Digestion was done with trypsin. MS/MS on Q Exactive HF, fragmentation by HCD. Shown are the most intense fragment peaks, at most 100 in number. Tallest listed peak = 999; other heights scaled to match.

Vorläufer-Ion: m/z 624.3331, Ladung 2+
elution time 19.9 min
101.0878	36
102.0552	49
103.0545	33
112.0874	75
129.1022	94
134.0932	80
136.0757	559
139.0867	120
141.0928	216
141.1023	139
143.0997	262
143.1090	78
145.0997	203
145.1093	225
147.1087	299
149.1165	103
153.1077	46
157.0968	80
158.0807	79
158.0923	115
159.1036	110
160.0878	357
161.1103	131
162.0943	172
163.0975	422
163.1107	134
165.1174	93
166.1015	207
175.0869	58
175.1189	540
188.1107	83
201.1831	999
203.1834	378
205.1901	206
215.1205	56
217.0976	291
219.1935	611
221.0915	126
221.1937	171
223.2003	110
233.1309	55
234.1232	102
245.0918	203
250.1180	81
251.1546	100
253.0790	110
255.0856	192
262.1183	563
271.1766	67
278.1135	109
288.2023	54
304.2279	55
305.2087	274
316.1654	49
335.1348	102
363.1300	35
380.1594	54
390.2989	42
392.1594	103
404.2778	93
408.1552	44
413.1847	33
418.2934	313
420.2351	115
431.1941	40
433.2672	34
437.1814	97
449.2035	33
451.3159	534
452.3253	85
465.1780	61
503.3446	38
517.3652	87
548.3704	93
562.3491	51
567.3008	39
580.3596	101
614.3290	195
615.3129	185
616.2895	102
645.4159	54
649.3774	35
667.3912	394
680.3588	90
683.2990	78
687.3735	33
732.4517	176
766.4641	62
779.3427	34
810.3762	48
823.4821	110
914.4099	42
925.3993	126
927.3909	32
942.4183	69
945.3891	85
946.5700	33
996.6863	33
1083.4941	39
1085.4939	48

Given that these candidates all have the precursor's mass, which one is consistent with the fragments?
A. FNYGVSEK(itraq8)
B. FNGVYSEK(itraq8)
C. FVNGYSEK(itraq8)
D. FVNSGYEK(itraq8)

A, peptide FNYGVSEK(itraq8).

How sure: 0.99
Peak annotations:
m/z 102.06: E immonium
m/z 136.08: Y immonium
m/z 234.12: a2
m/z 245.09: b2-NH3
m/z 262.12: b2
m/z 408.16: b3-NH3
m/z 451.32: y1
m/z 465.18: b4-NH3
m/z 562.35: y2-H2O
m/z 580.36: y2
m/z 649.38: y3-H2O
m/z 667.39: y3
m/z 766.46: y4
m/z 823.48: y5